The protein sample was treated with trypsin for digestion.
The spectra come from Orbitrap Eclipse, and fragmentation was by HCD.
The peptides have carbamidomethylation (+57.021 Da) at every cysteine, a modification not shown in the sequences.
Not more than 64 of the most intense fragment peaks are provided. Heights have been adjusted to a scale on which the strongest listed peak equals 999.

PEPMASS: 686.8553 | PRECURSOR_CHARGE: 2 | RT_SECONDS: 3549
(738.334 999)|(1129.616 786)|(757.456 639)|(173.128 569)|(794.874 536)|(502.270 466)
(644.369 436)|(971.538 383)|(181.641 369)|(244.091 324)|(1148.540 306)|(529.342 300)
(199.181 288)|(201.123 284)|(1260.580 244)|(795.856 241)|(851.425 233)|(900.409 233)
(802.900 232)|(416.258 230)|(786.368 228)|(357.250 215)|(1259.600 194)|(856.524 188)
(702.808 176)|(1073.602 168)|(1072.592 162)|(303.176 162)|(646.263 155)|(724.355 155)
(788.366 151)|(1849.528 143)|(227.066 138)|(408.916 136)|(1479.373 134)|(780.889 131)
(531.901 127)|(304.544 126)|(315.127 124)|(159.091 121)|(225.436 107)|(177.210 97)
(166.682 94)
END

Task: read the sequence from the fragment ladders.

Since the precursor at m/z 686.8553 has charge 2+, its neutral mass is 1371.696 Da.

Beginning at water plus a proton (19.018), read the y ions from the C-terminus:
y? 303.176: +284.158 = a mass that would fit Q + R
y? 416.258: +113.082 = L/I
y? 529.342: +113.084 = L/I
y? 644.369: +115.027 = D
y? 757.456: +113.087 = L/I
y? 856.524: +99.068 = V
y? 971.538: +115.014 = D
y? 1072.592: +101.054 = T
y? 1129.616: +57.024 = G
From the final y ion to the full peptide (MH+): 243.09 = a mass that would fit D + Q, or E + N, or G + W

These steps get as far as [gap 243.09]GTDVLDLL[gap 284.158], leaving the gaps open. L is written for L/I.

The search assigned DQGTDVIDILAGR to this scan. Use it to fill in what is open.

243.09: DQ, 243.086 by calculation
284.158: AGR, 284.160 by calculation
Peptide mass: 1371.699 Da (calculated).

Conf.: 0.99
Annotated peaks: y11 = 1129.616 | y7 = 757.456 | y6 = 644.369 | y9 = 971.538 | b2 = 244.091 | y5 = 529.342 | y4 = 416.258 | y8 = 856.524 | y10 13C = 1073.602 | y10 = 1072.592 | y3 = 303.176 | b2-NH3 = 227.066